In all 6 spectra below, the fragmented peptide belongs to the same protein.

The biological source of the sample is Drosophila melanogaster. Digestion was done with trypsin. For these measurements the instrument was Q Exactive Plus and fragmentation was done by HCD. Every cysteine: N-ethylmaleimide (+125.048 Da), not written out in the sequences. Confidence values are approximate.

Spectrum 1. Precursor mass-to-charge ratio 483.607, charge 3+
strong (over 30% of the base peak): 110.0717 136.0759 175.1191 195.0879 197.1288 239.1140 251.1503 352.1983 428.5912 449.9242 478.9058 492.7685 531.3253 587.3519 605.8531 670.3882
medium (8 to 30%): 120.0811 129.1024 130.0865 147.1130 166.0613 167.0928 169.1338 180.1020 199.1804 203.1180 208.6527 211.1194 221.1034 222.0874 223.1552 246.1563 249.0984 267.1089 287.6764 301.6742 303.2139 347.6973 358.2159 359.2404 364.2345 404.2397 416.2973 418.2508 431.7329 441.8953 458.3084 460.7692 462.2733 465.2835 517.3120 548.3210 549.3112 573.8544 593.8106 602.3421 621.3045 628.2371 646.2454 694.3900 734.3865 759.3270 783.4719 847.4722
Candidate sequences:
- THILHLM[Oxidation]EVLAR | 0.99
Peak labels: 239.1140 -> b2, 110.0717 -> imm. H, 449.9242 -> y11(3+), 492.7685 -> y8(2+), 175.1191 -> y1, 605.8531 -> y10(2+), 587.3519 -> y5, 670.3882 -> y6-CH4SO, 352.1983 -> b3, 734.3865 -> y6, 301.6742 -> b5(2+), 460.7692 -> y8-CH4SO(2+), 364.2345 -> int(HIL), 359.2404 -> y3, 458.3084 -> y4, 462.2733 -> p-CH4SO(3+), 847.4722 -> y7, 783.4719 -> y7-CH4SO, 549.3112 -> y9(2+), 573.8544 -> y10-CH4SO(2+), 602.3421 -> b5, 221.1034 -> b2-H2O, 211.1194 -> a2, 431.7329 -> b7(2+), 517.3120 -> y9-CH4SO(2+), 246.1563 -> y2, 358.2159 -> b6(2+), 404.2397 -> y10(3+), 465.2835 -> b4

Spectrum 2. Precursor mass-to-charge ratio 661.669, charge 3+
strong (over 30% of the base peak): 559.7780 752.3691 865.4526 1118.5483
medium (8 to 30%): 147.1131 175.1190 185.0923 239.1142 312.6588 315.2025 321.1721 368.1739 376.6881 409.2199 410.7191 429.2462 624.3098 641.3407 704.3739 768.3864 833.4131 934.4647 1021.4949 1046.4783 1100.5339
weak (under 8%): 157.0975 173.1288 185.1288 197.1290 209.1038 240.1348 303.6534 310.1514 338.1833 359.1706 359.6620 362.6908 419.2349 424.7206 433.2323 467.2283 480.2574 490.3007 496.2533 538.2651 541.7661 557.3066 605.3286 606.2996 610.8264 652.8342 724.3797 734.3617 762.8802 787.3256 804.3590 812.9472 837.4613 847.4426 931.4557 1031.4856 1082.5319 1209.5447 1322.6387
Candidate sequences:
- SLHASQQLPSTEFQNPAK | 0.99
Peak labels: 1118.5483 -> y10, 752.3691 -> b7, 559.7780 -> y10(2+), 865.4526 -> b8, 1021.4949 -> y9, 376.6881 -> b7(2+), 704.3739 -> y6, 409.2199 -> b4, 315.2025 -> y3, 624.3098 -> b6, 368.1739 -> b7-NH3(2+), 934.4647 -> y8, 312.6588 -> b6(2+), 147.1131 -> y1, 1100.5339 -> y10-H2O, 833.4131 -> y7, 429.2462 -> y4, 185.0923 -> int(PS), 157.0975 -> int(PS-CO), 496.2533 -> b5, 557.3066 -> y5, 338.1833 -> b3, 734.3617 -> b7-H2O, 433.2323 -> b8(2+), 424.7206 -> b8-NH3(2+), 606.2996 -> b6-H2O, 173.1288 -> a2, 847.4426 -> b8-H2O, 209.1038 -> int(HA), 837.4613 -> a8, 303.6534 -> b6-H2O(2+)
Likely co-fragmented peptide: THAVANQKPSSVVLYDYYDTNKK (4+, m/z 661.09): 239.1142 -> b2, 310.1514 -> b3, 480.2574 -> b5, 490.3007 -> y4, 605.3286 -> y5, 768.3864 -> y6, 931.4557 -> y7, 1046.4783 -> y8, 1209.5447 -> y9

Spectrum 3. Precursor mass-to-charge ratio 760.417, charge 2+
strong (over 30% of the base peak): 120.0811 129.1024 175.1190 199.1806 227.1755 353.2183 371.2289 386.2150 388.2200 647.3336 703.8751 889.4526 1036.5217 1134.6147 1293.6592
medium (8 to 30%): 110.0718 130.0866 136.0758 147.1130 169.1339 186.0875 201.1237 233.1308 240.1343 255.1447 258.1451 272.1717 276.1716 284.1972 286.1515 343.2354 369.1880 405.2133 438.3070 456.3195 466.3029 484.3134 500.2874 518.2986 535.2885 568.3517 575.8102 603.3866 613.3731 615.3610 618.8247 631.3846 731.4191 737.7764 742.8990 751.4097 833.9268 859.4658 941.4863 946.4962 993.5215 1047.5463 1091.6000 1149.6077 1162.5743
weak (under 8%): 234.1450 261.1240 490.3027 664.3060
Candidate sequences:
- LLGSLFKPYDNPR | 0.99
Peak labels: 1036.5217 -> y8, 199.1806 -> a2, 386.2150 -> y3, 889.4526 -> y7, 227.1755 -> b2, 647.3336 -> y11(2+), 1293.6592 -> y11, 703.8751 -> y12(2+), 175.1190 -> y1, 353.2183 -> b4-H2O, 371.2289 -> b4, 120.0811 -> imm. F, 1134.6147 -> b10, 456.3195 -> a5, 272.1717 -> y2, 276.1716 -> int(FK), 258.1451 -> int(LGS), 751.4097 -> p-H2O(2+), 240.1343 -> int(LGS-H2O), 1149.6077 -> y9, 466.3029 -> b5-H2O, 405.2133 -> int(GSLF), 618.8247 -> y10(2+), 136.0758 -> imm. Y, 484.3134 -> b5, 631.3846 -> b6, 613.3731 -> b6-H2O, 284.1972 -> b3, 201.1237 -> int(SL), 255.1447 -> y2-NH3, 343.2354 -> a4, 603.3866 -> a6, 369.1880 -> y3-NH3, 233.1308 -> int(PY-CO), 261.1240 -> int(PY), 664.3060 -> y5

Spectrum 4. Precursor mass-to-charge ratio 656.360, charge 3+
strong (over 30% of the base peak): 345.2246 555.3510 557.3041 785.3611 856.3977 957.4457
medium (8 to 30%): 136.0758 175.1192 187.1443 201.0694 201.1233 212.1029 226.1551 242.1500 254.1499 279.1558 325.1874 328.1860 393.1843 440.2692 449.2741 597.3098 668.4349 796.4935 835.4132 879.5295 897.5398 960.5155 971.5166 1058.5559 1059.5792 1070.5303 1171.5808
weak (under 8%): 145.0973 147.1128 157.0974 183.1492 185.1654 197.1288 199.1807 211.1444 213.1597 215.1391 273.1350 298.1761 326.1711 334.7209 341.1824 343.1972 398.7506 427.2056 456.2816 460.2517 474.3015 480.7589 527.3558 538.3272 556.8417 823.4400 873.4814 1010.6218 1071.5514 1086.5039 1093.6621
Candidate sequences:
- KVDLVIQTLTACPDLGR | 0.99
Peak labels: 957.4457 -> y8, 557.3041 -> y5, 856.3977 -> y7, 785.3611 -> y6, 555.3510 -> b5, 345.2246 -> y3, 668.4349 -> b6, 897.5398 -> b8, 879.5295 -> b8-H2O, 796.4935 -> b7, 393.1843 -> y6(2+), 175.1192 -> y1, 242.1500 -> int(IQ), 440.2692 -> b8-H2O(2+), 1070.5303 -> y9, 1171.5808 -> y10, 187.1443 -> int(TL-CO), 449.2741 -> b8(2+), 325.1874 -> b3-H2O, 279.1558 -> y5(2+), 328.1860 -> int(VDL), 215.1391 -> int(TL), 527.3558 -> a5, 343.1972 -> b3, 456.2816 -> b4, 1010.6218 -> b9, 538.3272 -> b5-NH3, 185.1654 -> int(LV-CO), 398.7506 -> b7(2+), 1093.6621 -> b10-H2O, 326.1711 -> b3-NH3, 460.2517 -> y4, 211.1444 -> b2-NH3, 197.1288 -> int(TL-H2O), 334.7209 -> b6(2+), 213.1597 -> int(LV)

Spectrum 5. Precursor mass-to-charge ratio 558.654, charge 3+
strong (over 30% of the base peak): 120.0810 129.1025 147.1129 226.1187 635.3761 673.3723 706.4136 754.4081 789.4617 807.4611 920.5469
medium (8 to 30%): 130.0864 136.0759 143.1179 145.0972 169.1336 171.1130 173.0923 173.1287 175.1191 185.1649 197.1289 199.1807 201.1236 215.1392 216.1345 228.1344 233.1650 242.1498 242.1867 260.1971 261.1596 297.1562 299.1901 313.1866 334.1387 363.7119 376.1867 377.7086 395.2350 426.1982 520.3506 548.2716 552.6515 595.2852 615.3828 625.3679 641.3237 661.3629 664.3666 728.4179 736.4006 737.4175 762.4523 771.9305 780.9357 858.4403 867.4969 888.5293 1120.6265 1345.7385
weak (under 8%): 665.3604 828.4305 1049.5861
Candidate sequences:
- LSKPQAELTADFLIK | 0.99
Peak labels: 807.4611 -> y7, 129.1025 -> y1-H2O, 706.4136 -> y6, 673.3723 -> y12(2+), 120.0810 -> imm. F, 754.4081 -> b7, 635.3761 -> y5, 147.1129 -> y1, 920.5469 -> y8, 226.1187 -> int(PQ), 780.9357 -> y14(2+), 173.1287 -> a2, 201.1236 -> b2, 260.1971 -> y2, 233.1650 -> int(FL-CO), 520.3506 -> y4, 664.3666 -> y12-H2O(2+), 426.1982 -> int(PQAE), 130.0864 -> y1-NH3, 261.1596 -> int(FL), 737.4175 -> y13(2+), 215.1392 -> int(LT), 377.7086 -> b7(2+), 216.1345 -> int(SK), 1120.6265 -> y10, 771.9305 -> y14-H2O(2+), 867.4969 -> b8, 145.0972 -> int(TA-CO), 376.1867 -> int(DFL), 552.6515 -> p-H2O(3+), 625.3679 -> b6, 736.4006 -> b7-H2O, 1345.7385 -> y12, 173.0923 -> int(TA), 728.4179 -> y13-H2O(2+), 334.1387 -> int(ADF), 297.1562 -> int(PQA), 313.1866 -> b6(2+), 197.1289 -> int(LT-H2O), 242.1867 -> y2-H2O, 1049.5861 -> y9

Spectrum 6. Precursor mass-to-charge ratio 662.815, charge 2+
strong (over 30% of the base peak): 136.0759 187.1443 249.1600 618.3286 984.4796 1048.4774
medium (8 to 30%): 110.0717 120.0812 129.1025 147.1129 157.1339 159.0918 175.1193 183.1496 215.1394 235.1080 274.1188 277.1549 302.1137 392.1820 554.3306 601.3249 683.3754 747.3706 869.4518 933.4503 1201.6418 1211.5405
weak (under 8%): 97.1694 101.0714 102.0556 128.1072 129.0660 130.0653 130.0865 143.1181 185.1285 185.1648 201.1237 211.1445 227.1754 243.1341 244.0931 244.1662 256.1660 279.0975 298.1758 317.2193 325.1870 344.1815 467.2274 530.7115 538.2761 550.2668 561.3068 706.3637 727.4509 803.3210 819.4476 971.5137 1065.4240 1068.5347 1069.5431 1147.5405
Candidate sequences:
- LYDWEGPM[Oxidation]GLK | 0.99
Peak labels: 249.1600 -> a2, 136.0759 -> imm. Y, 1048.4774 -> y9, 618.3286 -> y6, 984.4796 -> y9-CH4SO, 747.3706 -> y7, 933.4503 -> y8, 392.1820 -> b3, 129.1025 -> y1-H2O, 277.1549 -> b2, 147.1129 -> y1, 554.3306 -> y6-CH4SO, 159.0918 -> imm. W, 869.4518 -> y8-CH4SO, 1211.5405 -> y10, 274.1188 -> int(DW-CO), 683.3754 -> y7-CH4SO, 302.1137 -> int(DW), 130.0865 -> y1-NH3, 561.3068 -> y5, 317.2193 -> y3, 279.0975 -> int(YD), 102.0556 -> imm. E, 1147.5405 -> y10-CH4SO, 467.2274 -> y8(2+)

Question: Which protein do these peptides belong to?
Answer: Nucleolar pre-ribosomal-associated protein 1 (Dmel\CG12499, Q9VD07).